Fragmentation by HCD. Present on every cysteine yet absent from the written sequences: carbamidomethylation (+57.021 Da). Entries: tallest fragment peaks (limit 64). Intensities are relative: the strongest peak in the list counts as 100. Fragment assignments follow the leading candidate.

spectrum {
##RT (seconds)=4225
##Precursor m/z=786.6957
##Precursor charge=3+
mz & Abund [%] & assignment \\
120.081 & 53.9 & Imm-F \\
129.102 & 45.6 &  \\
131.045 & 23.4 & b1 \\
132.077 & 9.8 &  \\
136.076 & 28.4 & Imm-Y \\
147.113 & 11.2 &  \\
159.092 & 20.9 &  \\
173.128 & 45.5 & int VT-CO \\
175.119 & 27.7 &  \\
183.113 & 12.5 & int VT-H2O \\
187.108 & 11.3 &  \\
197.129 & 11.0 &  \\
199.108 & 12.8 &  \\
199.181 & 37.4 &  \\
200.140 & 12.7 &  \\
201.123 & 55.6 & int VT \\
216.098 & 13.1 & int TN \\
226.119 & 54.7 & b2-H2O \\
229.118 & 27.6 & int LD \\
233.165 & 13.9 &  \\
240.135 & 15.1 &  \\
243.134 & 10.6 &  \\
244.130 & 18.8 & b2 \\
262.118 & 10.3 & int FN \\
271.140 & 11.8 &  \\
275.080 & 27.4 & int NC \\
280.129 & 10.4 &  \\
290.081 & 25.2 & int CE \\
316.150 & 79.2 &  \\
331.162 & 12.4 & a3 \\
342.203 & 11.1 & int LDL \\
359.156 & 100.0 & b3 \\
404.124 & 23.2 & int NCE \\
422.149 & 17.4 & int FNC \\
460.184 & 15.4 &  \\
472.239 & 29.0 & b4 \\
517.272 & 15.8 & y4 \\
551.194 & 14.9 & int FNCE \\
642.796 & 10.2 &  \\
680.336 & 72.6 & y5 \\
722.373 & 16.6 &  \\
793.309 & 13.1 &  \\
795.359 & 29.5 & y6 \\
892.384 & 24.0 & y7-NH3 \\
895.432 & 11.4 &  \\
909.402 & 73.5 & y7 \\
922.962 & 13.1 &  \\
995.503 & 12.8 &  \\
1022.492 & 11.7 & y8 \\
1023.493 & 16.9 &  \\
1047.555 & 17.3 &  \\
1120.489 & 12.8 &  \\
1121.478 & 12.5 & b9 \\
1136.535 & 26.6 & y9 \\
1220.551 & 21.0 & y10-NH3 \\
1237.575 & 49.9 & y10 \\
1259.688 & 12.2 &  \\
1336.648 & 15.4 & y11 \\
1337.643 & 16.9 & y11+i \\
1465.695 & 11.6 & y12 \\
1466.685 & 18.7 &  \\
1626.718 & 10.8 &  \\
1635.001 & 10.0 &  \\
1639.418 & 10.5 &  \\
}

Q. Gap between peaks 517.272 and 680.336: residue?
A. Measured gap 163.064 versus residue mass 163.063: a match to tyrosine (Y).

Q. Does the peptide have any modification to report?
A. Yes. The peptide carries the following: carbamylation on the N-terminus.

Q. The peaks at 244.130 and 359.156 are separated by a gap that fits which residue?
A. The gap is 115.026, which matches aspartate (D), residue mass 115.027.

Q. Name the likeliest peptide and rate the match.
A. {"(+43.01)-SLDLFNCEVTNLNDYRENV": "99%"}

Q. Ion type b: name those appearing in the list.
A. b1, b2, b3, b4 and b9.

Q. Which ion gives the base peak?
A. The ion at m/z 359.156 is b3, corresponding to the first 3 residues (SLD), charge 1+.